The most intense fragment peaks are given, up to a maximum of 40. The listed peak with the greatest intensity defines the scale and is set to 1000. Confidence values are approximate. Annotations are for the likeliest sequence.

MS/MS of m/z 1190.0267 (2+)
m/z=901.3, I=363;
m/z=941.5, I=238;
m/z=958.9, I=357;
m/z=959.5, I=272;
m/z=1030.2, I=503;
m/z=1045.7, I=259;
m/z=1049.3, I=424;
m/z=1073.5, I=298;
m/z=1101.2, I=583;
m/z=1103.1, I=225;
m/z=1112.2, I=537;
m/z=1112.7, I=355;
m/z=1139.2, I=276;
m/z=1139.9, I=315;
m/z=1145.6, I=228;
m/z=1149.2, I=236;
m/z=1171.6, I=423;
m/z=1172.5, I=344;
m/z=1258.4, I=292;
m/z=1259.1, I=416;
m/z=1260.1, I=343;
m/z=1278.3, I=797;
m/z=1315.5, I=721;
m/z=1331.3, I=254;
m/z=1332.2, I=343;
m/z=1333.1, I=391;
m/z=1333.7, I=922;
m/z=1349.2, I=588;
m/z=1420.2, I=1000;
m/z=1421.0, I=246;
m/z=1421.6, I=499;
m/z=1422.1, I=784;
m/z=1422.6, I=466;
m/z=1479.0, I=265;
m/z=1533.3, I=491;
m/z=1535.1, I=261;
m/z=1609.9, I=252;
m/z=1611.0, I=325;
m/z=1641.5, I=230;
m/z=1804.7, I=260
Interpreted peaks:
ion	m/z
y(11)	1278.3
y(12) +A	1349.2
y(13) +A	1420.2
y(14) +I	1533.3
y(17) +EAA	1804.7
b(10)	959.5
b(11) +A	1030.2
b(12) +A	1101.2
y(12)-18	1331.3
Proposed peptide: GTTTDVEAAIAAADDAEDEWQSL
Est. probability: 70%
Lower-ranked matches: other, probability 30%
Neutral mass: 2378.039 Da

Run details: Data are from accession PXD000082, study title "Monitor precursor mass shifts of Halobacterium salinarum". The study's record names Halobacterium salinarum and Homo sapiens. For digestion, trypsin was used. For these measurements the instrument was LTQ Orbitrap and fragmentation was done by CID. Fragment tolerance: 0.5 m/z.